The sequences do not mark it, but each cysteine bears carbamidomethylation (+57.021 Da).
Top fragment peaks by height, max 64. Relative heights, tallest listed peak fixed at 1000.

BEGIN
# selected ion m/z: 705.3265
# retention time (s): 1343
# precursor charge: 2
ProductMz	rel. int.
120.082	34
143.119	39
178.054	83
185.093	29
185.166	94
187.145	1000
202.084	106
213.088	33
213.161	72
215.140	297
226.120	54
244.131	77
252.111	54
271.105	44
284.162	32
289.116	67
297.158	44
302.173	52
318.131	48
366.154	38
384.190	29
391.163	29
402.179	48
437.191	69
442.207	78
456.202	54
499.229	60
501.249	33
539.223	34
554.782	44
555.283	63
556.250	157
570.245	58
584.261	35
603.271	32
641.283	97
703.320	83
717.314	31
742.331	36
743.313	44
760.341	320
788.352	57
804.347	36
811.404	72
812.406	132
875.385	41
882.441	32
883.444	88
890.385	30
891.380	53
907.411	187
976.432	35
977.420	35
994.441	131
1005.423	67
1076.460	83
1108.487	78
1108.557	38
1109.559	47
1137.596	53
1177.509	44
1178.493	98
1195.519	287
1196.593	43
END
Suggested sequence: TLSNSFGFGGHNAT 99%
Modifications: none
Formula: C61H88N18O21
Share of listed intensity explained: 63%
Bonds covered: 9 of 13
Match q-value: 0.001
Measured neutral mass: 1408.638 Da
Peptide ends: one end was not made by the enzyme
Order not shown by the fragments: T1-L2, H11-T14
Assignments: 442.207 y4; 499.229 y5; 556.250 y6; 703.320 y7; 760.341 y8; 907.411 y9; 994.441 y10; 1108.487 y11; 1195.519 y12; 215.140 b2; 302.173 b3; 539.223 y6-NH3; 742.331 y8-H2O; 743.313 y8-NH3; 890.385 y9-NH3; 976.432 y10-H2O; 977.420 y10-NH3; 1177.509 y12-H2O; 1178.493 y12-NH3; 284.162 b3-H2O; 187.145 a2; 202.084 int(SN); 252.111 int(HN); 271.105 int(SNS-H2O); 289.116 int(SNS); 366.154 int(GGHN); 120.082 imm(F)

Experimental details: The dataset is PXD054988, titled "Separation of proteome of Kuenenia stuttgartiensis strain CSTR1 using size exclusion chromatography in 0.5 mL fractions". Species sampled: Candidatus Kuenenia stuttgartensis. Sample details: run type: fraction series; strain: CSTR1; material: cell extract; extract: size exclusion fraction F17 (0.5 mL); fraction: F17. The peptides result from digestion with trypsin. Fragmentation: HCD; instrument: Orbitrap Fusion.